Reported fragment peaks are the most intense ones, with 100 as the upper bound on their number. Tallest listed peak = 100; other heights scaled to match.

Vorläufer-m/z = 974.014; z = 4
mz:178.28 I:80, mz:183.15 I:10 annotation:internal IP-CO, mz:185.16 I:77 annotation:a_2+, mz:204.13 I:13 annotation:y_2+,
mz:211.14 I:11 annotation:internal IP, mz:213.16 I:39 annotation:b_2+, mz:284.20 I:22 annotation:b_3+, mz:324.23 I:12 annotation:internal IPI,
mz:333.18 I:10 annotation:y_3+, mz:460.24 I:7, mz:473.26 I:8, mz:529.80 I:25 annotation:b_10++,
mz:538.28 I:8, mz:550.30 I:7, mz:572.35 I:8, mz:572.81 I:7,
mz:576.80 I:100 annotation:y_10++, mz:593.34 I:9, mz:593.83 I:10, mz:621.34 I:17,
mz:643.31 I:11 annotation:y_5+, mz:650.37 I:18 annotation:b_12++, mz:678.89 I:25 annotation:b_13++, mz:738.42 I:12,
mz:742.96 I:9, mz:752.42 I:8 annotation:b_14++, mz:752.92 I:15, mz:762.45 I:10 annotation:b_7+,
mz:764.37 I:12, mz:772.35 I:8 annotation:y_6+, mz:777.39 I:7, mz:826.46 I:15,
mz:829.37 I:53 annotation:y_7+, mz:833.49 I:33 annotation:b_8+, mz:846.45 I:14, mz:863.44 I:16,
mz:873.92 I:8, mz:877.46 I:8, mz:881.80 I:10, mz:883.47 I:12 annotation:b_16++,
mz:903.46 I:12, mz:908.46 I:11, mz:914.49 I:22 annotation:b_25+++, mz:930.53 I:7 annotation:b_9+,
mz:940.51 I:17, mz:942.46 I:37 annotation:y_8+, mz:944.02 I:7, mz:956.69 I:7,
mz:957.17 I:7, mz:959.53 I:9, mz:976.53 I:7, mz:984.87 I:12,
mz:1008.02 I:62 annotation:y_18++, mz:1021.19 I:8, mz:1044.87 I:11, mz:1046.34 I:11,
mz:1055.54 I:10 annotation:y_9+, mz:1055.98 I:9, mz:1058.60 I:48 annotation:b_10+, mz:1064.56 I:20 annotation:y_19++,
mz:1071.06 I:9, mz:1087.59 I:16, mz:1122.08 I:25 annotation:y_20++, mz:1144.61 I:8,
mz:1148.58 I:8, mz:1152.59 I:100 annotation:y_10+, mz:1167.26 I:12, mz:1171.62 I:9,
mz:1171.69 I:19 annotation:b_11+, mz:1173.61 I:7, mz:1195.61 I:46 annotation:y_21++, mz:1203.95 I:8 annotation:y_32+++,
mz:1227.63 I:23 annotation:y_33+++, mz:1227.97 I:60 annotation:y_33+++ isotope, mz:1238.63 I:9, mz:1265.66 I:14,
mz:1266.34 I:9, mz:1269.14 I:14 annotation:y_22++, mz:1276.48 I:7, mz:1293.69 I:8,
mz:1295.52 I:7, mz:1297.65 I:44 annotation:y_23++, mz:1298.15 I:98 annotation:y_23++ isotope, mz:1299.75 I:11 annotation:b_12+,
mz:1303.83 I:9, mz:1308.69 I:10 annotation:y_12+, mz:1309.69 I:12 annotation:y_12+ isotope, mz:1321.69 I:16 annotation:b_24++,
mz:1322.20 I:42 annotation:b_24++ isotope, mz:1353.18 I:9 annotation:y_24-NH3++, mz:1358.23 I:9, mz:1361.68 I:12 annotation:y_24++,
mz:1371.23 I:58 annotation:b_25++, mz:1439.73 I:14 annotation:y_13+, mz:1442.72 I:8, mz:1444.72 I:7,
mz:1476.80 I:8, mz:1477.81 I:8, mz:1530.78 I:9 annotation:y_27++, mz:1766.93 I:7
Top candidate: VIALDLHAPQIQGFFDIPIDHLMGVPILGEYFEGK
Conf.: 99%
Formula: C184H278N42O49S
Calculated mass: 3892.0274 Da
Backbone bonds with an ion: 24 of 34
Source protein: Ribose-phosphate pyrophosphokinase (prs, P14193)
Position in protein: 130-164
Precursor neutral mass: 3892.027 Da
Order taken from the database: V1-I2, L4-H7, P18-L22, Y31-F32, G34-K35

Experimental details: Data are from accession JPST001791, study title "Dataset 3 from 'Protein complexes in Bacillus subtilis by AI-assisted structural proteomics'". The sample analysed here came from Bacillus subtilis subsp. subtilis str. 168. Recorded for this sample: strain: 168; material: cells, soluble proteome; treatment: in-cell crosslinking with DSSO; extract: crosslinked peptides enriched by cation exchange and size exclusion chromatography. Cleavage enzyme: trypsin. Tandem mass spectra were obtained on Orbitrap Fusion Lumos.